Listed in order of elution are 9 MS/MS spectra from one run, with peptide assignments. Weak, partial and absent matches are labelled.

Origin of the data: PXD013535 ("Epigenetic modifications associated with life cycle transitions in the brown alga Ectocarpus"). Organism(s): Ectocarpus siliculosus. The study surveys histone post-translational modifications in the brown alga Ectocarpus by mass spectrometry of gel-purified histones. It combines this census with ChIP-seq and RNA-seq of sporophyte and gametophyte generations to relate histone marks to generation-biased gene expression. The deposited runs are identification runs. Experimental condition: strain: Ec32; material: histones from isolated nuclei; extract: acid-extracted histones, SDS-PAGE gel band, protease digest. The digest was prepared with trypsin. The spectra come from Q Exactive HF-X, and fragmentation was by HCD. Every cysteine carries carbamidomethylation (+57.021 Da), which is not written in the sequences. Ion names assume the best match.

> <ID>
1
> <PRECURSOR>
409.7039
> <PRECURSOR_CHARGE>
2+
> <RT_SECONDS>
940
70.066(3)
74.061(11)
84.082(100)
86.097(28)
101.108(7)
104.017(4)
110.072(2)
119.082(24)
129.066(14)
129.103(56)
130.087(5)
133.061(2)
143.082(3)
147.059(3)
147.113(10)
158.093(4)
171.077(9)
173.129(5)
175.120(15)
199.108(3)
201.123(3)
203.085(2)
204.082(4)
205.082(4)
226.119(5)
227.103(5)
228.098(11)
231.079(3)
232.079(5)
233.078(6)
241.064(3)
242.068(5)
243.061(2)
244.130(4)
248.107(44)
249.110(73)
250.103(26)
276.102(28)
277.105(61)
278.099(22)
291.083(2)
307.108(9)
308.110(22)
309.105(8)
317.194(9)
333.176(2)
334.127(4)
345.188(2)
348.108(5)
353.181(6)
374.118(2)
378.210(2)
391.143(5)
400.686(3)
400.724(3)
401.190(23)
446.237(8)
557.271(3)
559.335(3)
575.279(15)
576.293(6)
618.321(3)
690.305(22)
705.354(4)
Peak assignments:
84.082: immonium K-NH3
101.108: a1
158.093: y1-NH3
175.120: y1
226.119: b2-H2O
227.103: b2-NH3
244.130: b2
317.194: y3
401.190: precursor-NH3++
446.237: y4
557.271: y5-H2O
575.279: y5
690.305: y6
Best match: KDEEAAR (probable, 90%)
PTMs: none
Formula: C32H55N11O14
Monoisotopic mass: 817.3930 Da
Error: +0.3 ppm
Order taken from the database: none

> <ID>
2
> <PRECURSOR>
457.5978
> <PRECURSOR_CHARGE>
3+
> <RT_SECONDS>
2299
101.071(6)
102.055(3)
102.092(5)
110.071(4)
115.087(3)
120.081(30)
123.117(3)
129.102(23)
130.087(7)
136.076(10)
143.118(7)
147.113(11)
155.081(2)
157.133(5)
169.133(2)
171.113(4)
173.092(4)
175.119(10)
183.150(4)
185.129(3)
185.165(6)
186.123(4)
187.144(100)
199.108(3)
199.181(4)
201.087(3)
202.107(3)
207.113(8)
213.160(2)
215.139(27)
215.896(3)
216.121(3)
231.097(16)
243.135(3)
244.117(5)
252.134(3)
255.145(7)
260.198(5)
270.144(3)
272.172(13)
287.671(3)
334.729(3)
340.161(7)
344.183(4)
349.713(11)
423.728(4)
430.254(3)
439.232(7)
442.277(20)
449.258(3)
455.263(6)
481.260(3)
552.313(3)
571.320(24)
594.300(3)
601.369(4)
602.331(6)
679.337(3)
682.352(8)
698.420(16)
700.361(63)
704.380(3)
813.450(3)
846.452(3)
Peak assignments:
101.071: immonium Q
120.081: immonium F
129.102: y1-H2O
130.087: y1-NH3
147.113: y1
186.123: b2
260.198: y2
349.713: y6++
455.263: b5
601.369: y5
602.331: b6
698.420: y6
Best match: GKPTAFAPNQVIK (secure, 99%)
PTMs: none
Formula: C63H103N17O17
Monoisotopic mass: 1369.7718 Da
Error: -0.2 ppm
Order taken from the database: G1-K2, P3-A5, N9-V11

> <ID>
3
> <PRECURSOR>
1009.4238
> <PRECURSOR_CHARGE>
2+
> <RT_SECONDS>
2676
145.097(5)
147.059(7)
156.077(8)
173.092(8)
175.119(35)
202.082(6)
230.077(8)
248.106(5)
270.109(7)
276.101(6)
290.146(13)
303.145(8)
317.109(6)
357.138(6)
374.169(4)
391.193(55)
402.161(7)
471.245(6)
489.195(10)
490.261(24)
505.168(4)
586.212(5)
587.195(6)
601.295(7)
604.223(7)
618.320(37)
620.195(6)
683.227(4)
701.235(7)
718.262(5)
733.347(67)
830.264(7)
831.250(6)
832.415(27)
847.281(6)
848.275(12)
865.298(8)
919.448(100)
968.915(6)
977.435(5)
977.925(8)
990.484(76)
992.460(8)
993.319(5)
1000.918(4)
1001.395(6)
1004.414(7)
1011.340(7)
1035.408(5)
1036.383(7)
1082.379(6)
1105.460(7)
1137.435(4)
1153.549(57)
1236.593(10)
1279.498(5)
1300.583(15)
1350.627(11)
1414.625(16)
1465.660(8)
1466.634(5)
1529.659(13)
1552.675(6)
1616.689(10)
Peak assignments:
145.097: a2
173.092: b2
175.119: y1
202.082: internal-NS
230.077: internal-DN
270.109: b3-H2O
290.146: y2
317.109: internal-DNS
374.169: y3-NH3
391.193: y3
402.161: b4
489.195: b5
490.261: y4
586.212: b6-H2O
587.195: b6-NH3
601.295: y5-NH3
604.223: b6
618.320: y5
701.235: b7-NH3
718.262: b7
733.347: y6
832.415: y7
847.281: b8-H2O
848.275: b8-NH3
865.298: b8
919.448: y8
990.484: y9
1000.918: precursor-NH3++
1011.340: b9-NH3
1035.408: b10-CH4SO
1082.379: b10-NH3
1153.549: y10
1300.583: y11
1350.627: y12-CH4SO
1414.625: y12
1465.660: y13-CH4SO
1529.659: y13
1616.689: y14
Best match: ATDNSDNM(ox)YASVDQVTDR (secure, 99%)
PTMs: oxidation on M8
Formula: C79H124N24O36S
Monoisotopic mass: 2016.8331 Da
Error: -0.0 ppm
Order taken from the database: A1-T2, D3-N4

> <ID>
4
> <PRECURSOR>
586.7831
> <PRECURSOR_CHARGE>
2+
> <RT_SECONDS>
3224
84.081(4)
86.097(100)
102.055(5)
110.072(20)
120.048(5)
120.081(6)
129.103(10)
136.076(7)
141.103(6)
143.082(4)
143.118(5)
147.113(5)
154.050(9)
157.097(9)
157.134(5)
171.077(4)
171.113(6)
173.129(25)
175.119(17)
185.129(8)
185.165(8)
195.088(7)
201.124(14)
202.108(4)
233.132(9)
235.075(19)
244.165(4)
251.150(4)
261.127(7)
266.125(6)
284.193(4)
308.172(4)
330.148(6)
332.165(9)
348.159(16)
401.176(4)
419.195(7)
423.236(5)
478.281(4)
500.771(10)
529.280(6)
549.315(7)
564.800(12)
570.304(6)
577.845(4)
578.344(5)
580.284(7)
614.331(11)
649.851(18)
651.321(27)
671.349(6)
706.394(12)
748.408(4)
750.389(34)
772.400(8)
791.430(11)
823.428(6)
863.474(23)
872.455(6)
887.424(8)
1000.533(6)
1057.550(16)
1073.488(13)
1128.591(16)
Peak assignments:
102.055: immonium E
120.081: immonium F
129.103: a2
157.097: b2
175.119: y1
423.236: y3
570.304: y4
671.349: y5
772.400: y6
887.424: y7
1073.488: y9
Best match: VGEDTTFTFR (probable, 90%)
PTMs: none
Formula: C52H77N13O18
Monoisotopic mass: 1171.5510 Da
Error: +0.6 ppm
Order taken from the database: T8-F9

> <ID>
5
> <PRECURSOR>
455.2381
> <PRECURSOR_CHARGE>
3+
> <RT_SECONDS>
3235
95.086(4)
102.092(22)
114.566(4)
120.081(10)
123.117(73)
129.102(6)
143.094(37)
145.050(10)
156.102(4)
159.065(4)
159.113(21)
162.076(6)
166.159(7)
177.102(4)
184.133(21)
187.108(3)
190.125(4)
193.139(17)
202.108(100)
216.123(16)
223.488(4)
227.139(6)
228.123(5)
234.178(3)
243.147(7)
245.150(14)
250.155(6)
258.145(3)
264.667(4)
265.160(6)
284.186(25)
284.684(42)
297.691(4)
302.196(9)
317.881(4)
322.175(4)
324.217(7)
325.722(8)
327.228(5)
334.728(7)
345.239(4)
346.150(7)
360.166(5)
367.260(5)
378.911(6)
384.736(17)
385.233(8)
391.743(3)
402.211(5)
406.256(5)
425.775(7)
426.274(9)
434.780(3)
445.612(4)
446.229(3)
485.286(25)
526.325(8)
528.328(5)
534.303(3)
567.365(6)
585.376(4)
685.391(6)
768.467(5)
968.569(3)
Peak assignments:
120.081: immonium F
129.102: y1-H2O
159.113: a2
187.108: b2
258.145: y2-NH3
402.211: y6++
Best match: SVGFIGHYLDQK (uncertain, 60%); else something unlisted (uncertain, 40%)

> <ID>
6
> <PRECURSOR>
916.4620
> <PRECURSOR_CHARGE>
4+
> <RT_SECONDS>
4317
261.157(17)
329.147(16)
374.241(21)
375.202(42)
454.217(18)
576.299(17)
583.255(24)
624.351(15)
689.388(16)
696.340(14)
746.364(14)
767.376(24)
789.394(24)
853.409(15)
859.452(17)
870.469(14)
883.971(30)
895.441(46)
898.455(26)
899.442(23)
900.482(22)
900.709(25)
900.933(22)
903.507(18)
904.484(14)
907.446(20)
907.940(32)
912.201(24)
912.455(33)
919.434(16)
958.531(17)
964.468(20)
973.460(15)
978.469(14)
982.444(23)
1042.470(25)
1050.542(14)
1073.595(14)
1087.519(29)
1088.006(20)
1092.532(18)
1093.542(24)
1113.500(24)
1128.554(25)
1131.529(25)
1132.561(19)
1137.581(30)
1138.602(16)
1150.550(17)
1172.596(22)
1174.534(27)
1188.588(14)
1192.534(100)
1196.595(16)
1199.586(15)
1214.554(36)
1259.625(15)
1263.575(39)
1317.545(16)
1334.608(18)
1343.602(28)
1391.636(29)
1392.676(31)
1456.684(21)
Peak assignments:
261.157: y3
374.241: y4
576.299: y6
689.388: y7
859.452: y16-H2O++
903.507: y9
912.201: precursor-NH3++++
912.455: precursor-NH3++++ 13C
964.468: b19++
1050.542: y10
1137.581: y11
1259.625: y23-NH3++
Best match: KAGAEVIGISSDADHTEFVKENNLSM(ox)TLLSDIGGK (uncertain, 60%); else something unlisted (uncertain, 40%)

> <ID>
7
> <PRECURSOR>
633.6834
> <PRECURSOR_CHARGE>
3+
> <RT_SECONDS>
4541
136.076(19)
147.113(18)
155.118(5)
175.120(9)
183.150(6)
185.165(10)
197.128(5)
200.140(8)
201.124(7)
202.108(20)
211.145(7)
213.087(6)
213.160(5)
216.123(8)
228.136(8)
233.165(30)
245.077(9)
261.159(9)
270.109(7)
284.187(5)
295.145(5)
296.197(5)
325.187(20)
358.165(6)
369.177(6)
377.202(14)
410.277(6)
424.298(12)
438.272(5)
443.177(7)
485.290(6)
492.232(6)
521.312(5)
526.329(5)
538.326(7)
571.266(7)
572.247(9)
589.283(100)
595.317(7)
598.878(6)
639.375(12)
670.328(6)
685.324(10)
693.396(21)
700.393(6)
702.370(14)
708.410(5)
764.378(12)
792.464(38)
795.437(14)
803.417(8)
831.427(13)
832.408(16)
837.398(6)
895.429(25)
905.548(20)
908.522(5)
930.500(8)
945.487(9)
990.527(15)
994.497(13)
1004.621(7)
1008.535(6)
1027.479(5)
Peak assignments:
147.113: y1
270.109: internal-PGD
296.197: internal-PVV
369.177: internal-VPGD
595.317: y10-NH3++
693.396: b7
700.393: y6-CH4SO
792.464: b8
831.427: y7-CH4SO
895.429: y7
905.548: b9
930.500: y8-CH4SO
994.497: y8
1004.621: b10
Best match: KPVVPGDVLVMEM(ox)ELVK (favoured, 80%); else KPVVPGDVLVM(ox)EMELVK (outside chance, 10%)
The site of the modification is ambiguous.

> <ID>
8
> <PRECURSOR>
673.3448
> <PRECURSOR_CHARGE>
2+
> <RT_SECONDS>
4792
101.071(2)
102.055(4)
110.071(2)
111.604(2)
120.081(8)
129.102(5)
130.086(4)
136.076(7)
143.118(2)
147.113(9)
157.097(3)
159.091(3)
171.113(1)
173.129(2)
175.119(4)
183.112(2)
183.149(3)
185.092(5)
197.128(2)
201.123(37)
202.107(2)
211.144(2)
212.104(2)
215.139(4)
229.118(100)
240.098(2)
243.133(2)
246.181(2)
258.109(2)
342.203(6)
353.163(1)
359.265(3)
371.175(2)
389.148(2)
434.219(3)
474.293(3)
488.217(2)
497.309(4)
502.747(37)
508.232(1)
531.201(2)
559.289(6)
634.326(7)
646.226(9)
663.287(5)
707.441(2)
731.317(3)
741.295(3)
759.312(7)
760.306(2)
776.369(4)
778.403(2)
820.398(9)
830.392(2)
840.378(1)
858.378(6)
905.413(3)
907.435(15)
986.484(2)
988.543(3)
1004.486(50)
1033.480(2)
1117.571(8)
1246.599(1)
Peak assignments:
102.055: immonium E
129.102: y1-H2O
130.086: y1-NH3
147.113: y1
157.097: internal-PS-CO
159.091: immonium W
183.149: internal-LP-CO
185.092: internal-PS
201.123: a2
211.144: internal-LP
215.139: internal-EL-CO
229.118: b2
243.133: internal-EL
246.181: y2
342.203: b3
359.265: y3
389.148: internal-CDL
474.293: y4
488.217: internal-CDLV
502.747: y8++
531.201: internal-PSWC
559.289: y9++
634.326: y5
646.226: internal-PSWCD
759.312: internal-PSWCDL
820.398: y6
907.435: y7
986.484: y8-H2O
1004.486: y8
1117.571: y9
Best match: VELPSWCDLVK (secure, 99%)
PTMs: only the fixed ones
Formula: C61H96N14O18S
Monoisotopic mass: 1344.6748 Da
Error: +0.2 ppm
Order taken from the database: V1-E2
Another precursor seems to contribute: LSSSAAVEIEQELNDMGAR (3+), giving y1 175.119, y4 434.219, y6 663.287, y7 776.369, y8 905.413, y9 1033.480

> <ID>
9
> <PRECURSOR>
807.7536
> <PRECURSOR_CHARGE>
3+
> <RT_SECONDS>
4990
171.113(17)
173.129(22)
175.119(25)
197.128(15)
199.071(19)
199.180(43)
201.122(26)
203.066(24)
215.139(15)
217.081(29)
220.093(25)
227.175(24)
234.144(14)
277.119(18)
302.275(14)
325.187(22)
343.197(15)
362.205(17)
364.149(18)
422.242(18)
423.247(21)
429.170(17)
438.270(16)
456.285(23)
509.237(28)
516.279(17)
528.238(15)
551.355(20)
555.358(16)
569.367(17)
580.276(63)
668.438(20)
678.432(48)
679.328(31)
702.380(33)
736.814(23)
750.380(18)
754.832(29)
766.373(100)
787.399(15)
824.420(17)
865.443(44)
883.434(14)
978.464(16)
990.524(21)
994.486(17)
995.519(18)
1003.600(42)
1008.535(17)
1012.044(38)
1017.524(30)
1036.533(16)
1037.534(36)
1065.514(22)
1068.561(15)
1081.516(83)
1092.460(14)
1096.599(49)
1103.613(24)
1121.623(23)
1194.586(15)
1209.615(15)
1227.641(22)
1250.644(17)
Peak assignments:
199.180: a2
227.175: b2
234.144: y2
343.197: internal-IGAT
362.205: y3
438.270: b5-H2O
456.285: b5
509.237: y4
516.279: y5-CH4SO
551.355: b6-H2O
569.367: b6
580.276: y5
668.438: b7
702.380: y7-CH4SO
766.373: y7
865.443: y8
994.486: y9
1017.524: y10-CH4SO
1081.516: y10
1096.599: b13
1194.586: y11
1209.615: b14-H2O
1227.641: b14
Best match: IIGATIVGAGAGDMISEVSVAM(ox)QSK (secure, 99%)
PTMs: oxidation on M22
Formula: C102H177N27O36S2
Monoisotopic mass: 2420.2291 Da
Error: +4.1 ppm
Order taken from the database: G3-T5, G8-D13, S19-V20, S24-K25